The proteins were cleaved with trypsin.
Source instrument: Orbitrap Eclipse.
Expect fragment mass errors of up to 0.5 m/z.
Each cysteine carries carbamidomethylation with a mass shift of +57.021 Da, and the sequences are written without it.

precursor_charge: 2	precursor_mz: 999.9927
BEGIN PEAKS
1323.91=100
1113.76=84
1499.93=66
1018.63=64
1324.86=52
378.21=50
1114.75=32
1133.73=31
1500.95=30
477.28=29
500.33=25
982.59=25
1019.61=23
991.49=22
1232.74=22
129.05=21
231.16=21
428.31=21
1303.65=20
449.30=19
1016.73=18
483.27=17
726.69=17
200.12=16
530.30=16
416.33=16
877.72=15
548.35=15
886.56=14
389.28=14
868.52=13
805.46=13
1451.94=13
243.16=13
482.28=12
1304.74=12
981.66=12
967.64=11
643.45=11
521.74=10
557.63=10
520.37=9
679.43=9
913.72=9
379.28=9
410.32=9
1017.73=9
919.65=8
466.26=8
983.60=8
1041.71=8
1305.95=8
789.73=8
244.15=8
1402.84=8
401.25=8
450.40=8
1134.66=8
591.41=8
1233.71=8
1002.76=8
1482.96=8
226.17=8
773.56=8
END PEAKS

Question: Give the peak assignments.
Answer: [(226.17, "y2-H2O+"), (410.32, "y4-H2O+"), (428.31, "y4+"), (482.28, "b5-H2O+"), (483.27, "b5-NH3+"), (500.33, "b5+"), (643.45, "y6+"), (679.43, "b7-NH3+"), (981.66, "b10+"), (1018.63, "y9+"), (1019.61, "y9+ M+1"), (1133.73, "y10+"), (1134.66, "y10+ M+1"), (1232.74, "y11+"), (1233.71, "y11+ M+1"), (1303.65, "y12+"), (1304.74, "y12+ M+1"), (1402.84, "y13+"), (1482.96, "y14-NH3+"), (1499.93, "y14+"), (1500.95, "y14+ M+1")]

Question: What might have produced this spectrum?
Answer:
1. TGVNQPVAVDPYDNTPSPK (99%)

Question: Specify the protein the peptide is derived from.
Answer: Omega secalin, putative (TGME49_231960, S8EZU9), residues 420 to 438.